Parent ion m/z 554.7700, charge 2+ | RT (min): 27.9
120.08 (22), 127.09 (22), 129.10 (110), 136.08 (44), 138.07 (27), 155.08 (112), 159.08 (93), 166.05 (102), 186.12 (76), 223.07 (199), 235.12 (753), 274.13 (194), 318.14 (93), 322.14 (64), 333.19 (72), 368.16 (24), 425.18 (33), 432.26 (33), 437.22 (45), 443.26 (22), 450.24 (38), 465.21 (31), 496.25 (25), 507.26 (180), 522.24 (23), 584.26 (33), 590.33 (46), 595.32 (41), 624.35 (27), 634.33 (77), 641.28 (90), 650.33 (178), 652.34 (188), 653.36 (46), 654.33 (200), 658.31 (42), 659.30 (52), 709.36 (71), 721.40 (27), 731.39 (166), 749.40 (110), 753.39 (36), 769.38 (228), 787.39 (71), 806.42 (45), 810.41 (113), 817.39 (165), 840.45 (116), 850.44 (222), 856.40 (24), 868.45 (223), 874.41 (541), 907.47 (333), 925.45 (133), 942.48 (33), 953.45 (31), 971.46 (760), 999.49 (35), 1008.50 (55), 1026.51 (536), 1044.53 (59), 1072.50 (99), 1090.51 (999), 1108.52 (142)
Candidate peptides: {"HPGYFGKVGM[Oxidation]": 0.99}
Modifications: oxidation on M10 | Monoisotopic mass: 1107.5172 Da | Mass error: +7.5 ppm | Bonds covered: 9 of 9 | Protein: Large ribosomal subunit protein uL15 (RPL27A, P46776) | Protein's organism: Homo sapiens
Peak assignments: 166.05 = y(1); 223.07 = y(2); 322.14 = y(3); 450.24 = y(4); 507.26 = y(5); 654.33 = y(6); 817.39 = y(7); 874.41 = y(8); 971.46 = y(9); 235.12 = b(2); 659.30 = b(6); 787.39 = b(7); 159.08 = y(2)-64; 443.26 = y(5)-64; 590.33 = y(6)-64; 753.39 = y(7)-64; 810.41 = y(8)-64; 907.47 = y(9)-64; 274.13 = b(3)-18; 584.26 = b(5)-18; 641.28 = b(6)-18; 769.38 = b(7)-18; 868.45 = b(8)-18; 1108.52 = p; 127.09 = int. PG-28; 155.08 = int. PG; 186.12 = int. GK; 318.14 = int. PGY; 333.19 = int. FGK; 368.16 = int. GYF; 425.18 = int. GYFG; 465.21 = int. PGYF; 496.25 = int. YFGK; 522.24 = int. PGYFG; 650.33 = int. PGYFGK; 120.08 = imm. F; 136.08 = imm. Y

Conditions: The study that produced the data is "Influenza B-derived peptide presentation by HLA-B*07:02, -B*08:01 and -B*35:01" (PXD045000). Sample from Homo sapiens. Cryomilled cell lysis, HLA-I immunoaffinity purification with W6/32, acid elution, RP-HPLC fractionation pooled into 9 pools, iRT peptides spiked; DDA LC-MS/MS on Q Exactive Plus. Sample conditions: strain: C1R.B*35:01; material: B-lymphoblastoid cells; genotype: transfected with HLA-B*35:01; treatment: uninfected; extract: HLA class I peptides immunopurified with W6/32 antibody; fraction: pool 7. These peptides were analyzed without prior protease digestion.